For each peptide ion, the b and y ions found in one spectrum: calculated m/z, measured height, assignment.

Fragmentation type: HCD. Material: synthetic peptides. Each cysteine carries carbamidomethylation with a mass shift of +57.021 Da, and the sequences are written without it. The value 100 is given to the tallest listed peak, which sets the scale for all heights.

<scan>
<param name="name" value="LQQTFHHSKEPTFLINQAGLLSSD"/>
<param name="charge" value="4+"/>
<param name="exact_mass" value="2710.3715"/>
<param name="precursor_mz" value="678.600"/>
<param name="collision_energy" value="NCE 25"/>
<mz>134.045 221.077 242.150 308.109 421.193 565.626 591.298 603.321 641.336 662.336 684.022 707.701 726.708 755.383 764.403 791.394 847.936 904.478 961.500 1017.521 1025.529 1061.047 1089.558 1146.100</mz>
<abundance>29 93 32 51 11 17 11 13 20 13 33 16 27 19 19 27 39 45 23 14 14 13 100 30</abundance>
<ann>"y1" "y2" "b2" "y3" "y4" "b14+++" "y6" "b15+++" "b16+++" "y7" "b17+++" "b18+++" "b19+++" "b6" "b20+++" "b13++" "b14++" "b15++" "b16++" "y10" "b17++" "b18++" "b19++" "b20++"</ann>
</scan>

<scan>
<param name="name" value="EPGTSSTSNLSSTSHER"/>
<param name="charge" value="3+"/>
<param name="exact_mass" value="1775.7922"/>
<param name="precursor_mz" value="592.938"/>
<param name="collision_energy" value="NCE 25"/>
<mz>175.119 227.103 304.162 315.154 358.670 402.186 441.220 458.728 515.749 528.253 559.265 609.789 629.300 653.305 660.284 696.821 716.332 747.345 775.856 803.364 861.358 916.448 1030.491 1117.523 1218.571</mz>
<abundance>2 1 2 2 2 6 3 3 5 6 18 30 7 74 2 100 15 4 24 20 3 3 1 2 1</abundance>
<ann>"y1" "b2" "y2" "y5++" "y6++" "y7++" "y3" "y8++" "y9++" "y4" "y10++" "y11++" "y5" "y12++" "b7" "y13++" "y6" "y14++" "y15++" "y7" "b9" "y8" "y9" "y10" "y11"</ann>
</scan>

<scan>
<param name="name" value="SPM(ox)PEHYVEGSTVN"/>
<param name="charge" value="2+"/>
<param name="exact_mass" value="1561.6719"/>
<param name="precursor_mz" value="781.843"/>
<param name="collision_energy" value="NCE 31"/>
<mz>133.061 185.092 232.129 332.127 333.177 420.209 429.676 477.230 479.210 543.732 558.223 572.242 606.273 615.758 666.282 695.282 715.816 858.345 957.413 1086.456 1143.478 1230.510 1231.559 1331.557 1378.594 1430.626</mz>
<abundance>100 11 80 18 12 4 16 5 28 75 12 95 8 28 20 26 6 36 81 52 32 26 34 32 4 9</abundance>
<ann>"y1" "b2" "y2" "b3" "y3" "y4" "b7++" "y5" "b8++" "b9++" "b5" "b10++" "y6" "b11++" "b12++" "b6" "b13++" "b7" "b8" "b9" "b10" "b11" "y11" "b12" "y12" "b13"</ann>
</scan>

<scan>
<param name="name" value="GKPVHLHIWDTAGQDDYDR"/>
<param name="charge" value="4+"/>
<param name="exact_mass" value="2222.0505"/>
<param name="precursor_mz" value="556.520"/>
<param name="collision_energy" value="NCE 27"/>
<mz>175.119 186.124 290.146 395.217 406.164 428.900 434.675 453.209 471.586 534.809 568.236 592.322 642.846 678.365 679.985 683.263 706.875 770.905 811.322 828.418 868.343 882.531 885.932</mz>
<abundance>19 19 18 6 9 10 4 40 7 8 46 28 59 67 7 100 52 8 8 3 25 8 3</abundance>
<ann>"y1" "b2" "y2" "b10+++" "y6++" "b11+++" "y7++" "y3" "b13+++" "b9++" "y4" "b10++" "b11++" "b12++" "y17+++" "y5" "b13++" "b14++" "y6" "b15++" "y7" "b8" "b16++"</ann>
</scan>

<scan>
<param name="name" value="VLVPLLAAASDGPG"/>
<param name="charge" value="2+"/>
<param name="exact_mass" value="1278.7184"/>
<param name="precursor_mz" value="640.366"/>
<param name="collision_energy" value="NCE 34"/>
<mz>173.092 213.160 230.114 312.228 345.140 409.281 432.173 503.210 522.365 574.247 635.449 645.284 706.486 758.368 777.523 968.505</mz>
<abundance>100 72 41 9 12 3 9 10 3 13 5 6 4 1 2 8</abundance>
<ann>"y2" "b2" "y3" "b3" "y4" "b4" "y5" "y6" "b5" "y7" "b6" "y8" "b7" "y9" "b8" "y11"</ann>
</scan>

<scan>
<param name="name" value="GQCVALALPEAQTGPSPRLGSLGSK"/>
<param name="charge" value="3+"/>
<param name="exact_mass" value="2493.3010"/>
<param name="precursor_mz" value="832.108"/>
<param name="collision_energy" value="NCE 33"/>
<mz>147.113 186.087 234.145 291.166 346.118 404.250 491.282 516.224 548.304 549.817 578.328 628.852 629.308 661.388 692.881 700.345 728.399 792.921 813.429 817.489 841.447 897.989 914.542 933.508 990.050 1001.574 1025.568 1075.102 1098.627 1155.118 1155.648 1256.696 1384.754 1455.791 1584.834 1681.887 1794.971 1866.008</mz>
<abundance>4 26 5 9 39 4 2 4 3 1 3 3 3 3 5 4 18 6 2 1 100 23 10 10 6 2 8 1 18 1 31 27 9 10 4 25 1 1</abundance>
<ann>"y1" "b2" "y2" "y3" "b3" "y4" "y5" "b5" "y6" "y11++" "y12++" "y13++" "b6" "y7" "y14++" "b7" "y15++" "y16++" "b8" "y8" "y17++" "y18++" "y9" "y19++" "y20++" "y10" "y21++" "y22++" "y11" "y23++" "y12" "y13" "y14" "y15" "y16" "y17" "y18" "y19"</ann>
</scan>

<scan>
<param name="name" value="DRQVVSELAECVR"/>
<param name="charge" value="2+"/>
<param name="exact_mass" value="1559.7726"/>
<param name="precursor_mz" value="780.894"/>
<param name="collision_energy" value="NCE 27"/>
<mz>175.119 272.135 274.187 400.194 434.218 482.232 499.262 563.261 581.300 598.331 634.298 723.380 747.382 814.405 927.489 963.456 998.527 1062.525 1127.569 1161.593 1289.652 1386.668</mz>
<abundance>10 7 1 1 7 5 1 1 1 2 2 100 6 5 2 8 2 4 4 3 5 1</abundance>
<ann>"y1" "b2" "y2" "b3" "y3" "y8++" "b4" "y4" "y10++" "b5" "y5" "y12++" "y6" "b7" "b8" "y8" "b9" "y9" "b10" "y10" "y11" "b12"</ann>
</scan>

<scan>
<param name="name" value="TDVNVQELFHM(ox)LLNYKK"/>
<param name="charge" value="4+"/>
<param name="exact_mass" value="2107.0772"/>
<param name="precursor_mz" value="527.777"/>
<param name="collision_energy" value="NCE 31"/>
<mz>147.113 217.082 275.208 316.150 430.193 438.271 441.581 463.262 527.282 529.262 531.792 552.314 598.319 605.326 631.341 657.320 661.868 665.398 665.808 726.389 778.482 786.363 790.419 839.953 896.974 899.447 925.518 1062.576 1209.645</mz>
<abundance>28 100 21 25 56 14 3 5 42 40 45 31 8 40 6 4 39 14 5 88 14 5 53 34 26 3 15 12 3</abundance>
<ann>"y1" "b2" "y2" "b3" "b4" "y3" "y10+++" "y7++" "y12+++" "b5" "y8++" "y4" "y14+++" "y9++" "y15+++" "b6" "y10++" "y5" "b11++" "y11++" "y6" "b7" "y12++" "y13++" "y14++" "b8" "y7" "y8" "y9"</ann>
</scan>